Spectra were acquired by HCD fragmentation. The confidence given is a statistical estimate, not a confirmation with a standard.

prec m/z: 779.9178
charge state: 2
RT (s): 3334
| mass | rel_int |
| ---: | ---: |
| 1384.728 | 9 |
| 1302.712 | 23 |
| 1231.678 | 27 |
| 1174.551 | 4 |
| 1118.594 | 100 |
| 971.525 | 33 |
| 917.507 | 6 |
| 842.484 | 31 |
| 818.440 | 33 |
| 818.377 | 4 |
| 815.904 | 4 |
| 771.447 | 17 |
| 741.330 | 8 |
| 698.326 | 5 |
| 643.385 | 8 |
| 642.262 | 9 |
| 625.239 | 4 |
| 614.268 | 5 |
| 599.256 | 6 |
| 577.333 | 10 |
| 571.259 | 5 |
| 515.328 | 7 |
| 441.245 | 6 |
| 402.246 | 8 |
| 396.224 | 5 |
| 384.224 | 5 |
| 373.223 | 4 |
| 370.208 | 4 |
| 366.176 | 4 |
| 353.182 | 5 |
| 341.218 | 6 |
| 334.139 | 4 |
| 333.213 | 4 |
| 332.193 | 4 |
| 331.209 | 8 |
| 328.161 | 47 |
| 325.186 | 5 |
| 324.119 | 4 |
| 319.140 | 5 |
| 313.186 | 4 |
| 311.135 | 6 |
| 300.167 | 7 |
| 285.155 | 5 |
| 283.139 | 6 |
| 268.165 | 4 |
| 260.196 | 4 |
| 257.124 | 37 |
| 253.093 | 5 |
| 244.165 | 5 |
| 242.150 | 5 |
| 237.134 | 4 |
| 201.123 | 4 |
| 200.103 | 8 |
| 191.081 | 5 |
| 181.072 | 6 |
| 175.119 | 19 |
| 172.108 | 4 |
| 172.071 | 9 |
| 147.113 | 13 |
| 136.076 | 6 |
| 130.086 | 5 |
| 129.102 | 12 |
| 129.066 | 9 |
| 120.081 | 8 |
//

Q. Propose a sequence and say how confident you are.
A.
  GAQAIFEAQQLAGVR (secure, 99%)

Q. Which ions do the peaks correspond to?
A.
* 175.119 = y(1)+
* 331.209 = y(3)+
* 402.246 = y(4)+
* 515.328 = y(5)+
* 643.385 = y(6)+
* 771.447 = y(7)+
* 842.484 = y(8)+
* 971.525 = y(9)+
* 1118.594 = y(10)+
* 1231.678 = y(11)+
* 1302.712 = y(12)+
* 129.066 = b(2)+
* 257.124 = b(3)+
* 328.161 = b(4)+
* 441.245 = b(5)+
* 1384.728 = b(14)+
* 311.135 = b(4)-NH3+
* 300.167 = a(4)+
* 172.108 = internal AQ-CO
* 200.103 = internal AQ
* 242.150 = internal QL
* 313.186 = internal QAI
* 341.218 = internal LAGV
* 370.208 = internal QQL
* 384.224 = internal AQAI
* 120.081 = Imm-F

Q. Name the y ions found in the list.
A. y1, y3, y4, y5, y6, y7, y8, y9, y10, y11 and y12.

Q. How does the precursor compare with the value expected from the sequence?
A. The expected m/z is 779.9204, making the error -3.4 ppm.

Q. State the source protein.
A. Carabin (TBC1D10C, Q8IV04), residues 370 to 384.

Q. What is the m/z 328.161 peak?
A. Peak at m/z 328.161, assigned b(4)+: the first 4 residues (GAQA), charge 1+.